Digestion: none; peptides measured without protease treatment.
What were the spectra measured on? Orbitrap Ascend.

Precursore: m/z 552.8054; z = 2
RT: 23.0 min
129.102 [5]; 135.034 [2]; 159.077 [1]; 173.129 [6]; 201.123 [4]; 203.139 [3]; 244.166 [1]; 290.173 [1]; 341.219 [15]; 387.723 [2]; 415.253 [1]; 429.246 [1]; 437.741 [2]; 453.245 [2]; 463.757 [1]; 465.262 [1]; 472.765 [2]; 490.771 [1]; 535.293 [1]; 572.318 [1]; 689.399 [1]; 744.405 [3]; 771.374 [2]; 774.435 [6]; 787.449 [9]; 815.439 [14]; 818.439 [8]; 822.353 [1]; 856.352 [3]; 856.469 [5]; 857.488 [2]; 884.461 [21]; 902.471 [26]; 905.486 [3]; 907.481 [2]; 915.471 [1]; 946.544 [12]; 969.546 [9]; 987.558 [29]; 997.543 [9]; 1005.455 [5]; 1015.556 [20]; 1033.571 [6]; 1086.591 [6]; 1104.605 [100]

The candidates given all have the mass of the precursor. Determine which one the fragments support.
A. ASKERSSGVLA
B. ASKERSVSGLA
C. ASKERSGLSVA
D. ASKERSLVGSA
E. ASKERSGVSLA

E (ASKERSGVSLA). b and y ion matches: 9 for A, 9 for B, 7 for C, 7 for D and 11 for E.

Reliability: 0.99
Ion assignments: 203.139: y2 | 290.173: y3 | 689.399: y7 | 818.439: y8 | 946.544: y9 | 1033.571: y10 | 159.077: b2 | 572.318: b5 | 815.439: b8 | 902.471: b9 | 1015.556: b10 | 465.262: y9-NH3 2+ | 884.461: b9-H2O | 997.543: b10-H2O | 787.449: a8 | 987.558: a10 | 1104.605: prec